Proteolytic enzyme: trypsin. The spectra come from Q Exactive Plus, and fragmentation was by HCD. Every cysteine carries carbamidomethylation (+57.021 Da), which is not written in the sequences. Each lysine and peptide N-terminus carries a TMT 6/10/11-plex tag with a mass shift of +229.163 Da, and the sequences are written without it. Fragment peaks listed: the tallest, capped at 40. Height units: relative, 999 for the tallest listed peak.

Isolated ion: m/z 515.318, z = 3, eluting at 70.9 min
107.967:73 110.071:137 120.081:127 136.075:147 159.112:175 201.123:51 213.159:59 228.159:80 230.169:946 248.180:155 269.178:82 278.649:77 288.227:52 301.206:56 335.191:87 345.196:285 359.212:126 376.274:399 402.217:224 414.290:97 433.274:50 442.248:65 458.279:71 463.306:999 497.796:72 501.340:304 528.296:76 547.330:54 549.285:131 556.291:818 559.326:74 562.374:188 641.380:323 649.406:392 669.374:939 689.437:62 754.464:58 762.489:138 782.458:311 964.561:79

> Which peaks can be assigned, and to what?
201.123 [int LS], 230.169 [cleaved tag], 345.196 [b(1)], 376.274 [y(1)], 442.248 [b(2)], 463.306 [y(2)], 528.296 [a(3)], 556.291 [b(3)], 562.374 [y(3)], 641.380 [a(4)], 649.406 [y(4)], 669.374 [b(4)], 754.464 [a(5)], 762.489 [y(5)], 782.458 [b(5)], 964.561 [b(7)-H2O]

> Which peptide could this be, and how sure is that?
DPNLLLSVSK
Reliability: high

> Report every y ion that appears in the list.
y1, y2, y3, y4 and y5.

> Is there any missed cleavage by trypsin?
Zero.

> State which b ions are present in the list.
b1, b2, b3, b4 and b5.

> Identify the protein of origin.
Polycomb protein EED (Eed, Q921E6), residues 202 to 211.